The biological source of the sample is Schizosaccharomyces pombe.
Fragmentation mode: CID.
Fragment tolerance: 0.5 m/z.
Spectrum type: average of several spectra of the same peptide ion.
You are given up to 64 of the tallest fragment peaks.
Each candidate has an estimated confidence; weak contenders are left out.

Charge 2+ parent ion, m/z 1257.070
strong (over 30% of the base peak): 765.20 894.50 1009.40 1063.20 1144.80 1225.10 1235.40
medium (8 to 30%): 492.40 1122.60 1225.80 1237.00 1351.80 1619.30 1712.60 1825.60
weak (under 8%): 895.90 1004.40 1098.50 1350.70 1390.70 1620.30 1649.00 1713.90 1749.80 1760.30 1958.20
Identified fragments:
y4+ 492.40
y6+ +C[+57.0215]I 765.20
y7+ +E 894.50
y8+ +D 1009.40
y9+ +I 1122.60
y10+ +I 1235.40
y11+ +D 1350.70
y14+ +SQM[+15.9949] 1712.60
y18++ 1063.20
y19++ +Y 1144.80
b15+ 1619.30
b15+ 13C 1620.30
Best candidate: GPAYPADESQM[+15.9949]DIIDEC[+57.0215]IGLFR, 90%
Modifications: oxidation on M11 and carbamidomethylation on C17
Calculated mass: 2512.1250 Da
Share of listed intensity explained: 68%
Organism: Schizosaccharomyces pombe